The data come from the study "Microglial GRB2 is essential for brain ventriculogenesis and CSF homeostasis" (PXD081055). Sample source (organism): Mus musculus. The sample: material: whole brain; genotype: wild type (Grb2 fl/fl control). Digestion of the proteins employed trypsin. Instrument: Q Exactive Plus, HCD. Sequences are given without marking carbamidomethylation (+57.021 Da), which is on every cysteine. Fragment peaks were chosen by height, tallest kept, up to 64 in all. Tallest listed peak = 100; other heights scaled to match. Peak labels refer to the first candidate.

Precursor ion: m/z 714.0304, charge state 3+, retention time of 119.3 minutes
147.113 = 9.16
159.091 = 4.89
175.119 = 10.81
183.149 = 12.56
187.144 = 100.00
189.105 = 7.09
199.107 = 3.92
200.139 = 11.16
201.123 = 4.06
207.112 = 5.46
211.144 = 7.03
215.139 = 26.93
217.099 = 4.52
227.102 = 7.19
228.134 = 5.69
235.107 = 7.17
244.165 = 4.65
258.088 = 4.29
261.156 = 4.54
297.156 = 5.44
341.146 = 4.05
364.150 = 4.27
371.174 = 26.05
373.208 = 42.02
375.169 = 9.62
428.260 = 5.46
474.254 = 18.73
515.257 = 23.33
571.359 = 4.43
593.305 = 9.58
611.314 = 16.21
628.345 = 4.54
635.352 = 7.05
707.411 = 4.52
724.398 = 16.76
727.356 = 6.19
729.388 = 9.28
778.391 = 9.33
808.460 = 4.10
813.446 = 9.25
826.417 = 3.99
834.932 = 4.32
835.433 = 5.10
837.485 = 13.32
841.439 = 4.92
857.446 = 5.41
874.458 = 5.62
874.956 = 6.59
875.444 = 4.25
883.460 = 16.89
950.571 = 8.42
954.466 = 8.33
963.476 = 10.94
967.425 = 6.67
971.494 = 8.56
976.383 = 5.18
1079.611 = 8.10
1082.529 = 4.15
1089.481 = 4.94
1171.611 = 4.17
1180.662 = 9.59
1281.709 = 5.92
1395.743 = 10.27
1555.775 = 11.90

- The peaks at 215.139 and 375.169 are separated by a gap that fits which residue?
  Measured gap 160.030 versus residue mass 160.031: a match to cysteine (C) with carbamidomethylation.

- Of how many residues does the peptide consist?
  It contains 18 residues.

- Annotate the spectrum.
  147.113: y1, 373.208: y3, 474.254: y4, 611.314: y5, 724.398: y6, 837.485: y7, 950.571: y8, 1079.611: y9, 1180.662: y10, 1281.709: y11, 1395.743: y12, 1555.775: y13, 778.391: y13 2+, 834.932: y14 2+, 883.460: y15 2+, 963.476: y16 2+, 215.139: b2, 375.169: b3, 593.305: y5-H2O, 297.156: y5-H2O 2+, 826.417: y14-NH3 2+, 874.458: y15-H2O 2+, 954.466: y16-H2O 2+, 875.444: b15-H2O 2+, 187.144: a2, 183.149: PL-CO internal, 199.107: TP internal, 211.144: PL internal, 227.102: PE internal, 258.088: CP internal, 371.174: ICP internal, 835.433: y14 2+ 13C, 874.956: y15-H2O 2+ 13C

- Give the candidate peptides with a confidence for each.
  1. TICPLCNTTELLLHTPEK (high, 99%)

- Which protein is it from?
  Protein piccolo (Pclo, Q9QYX7), residues 530 to 547.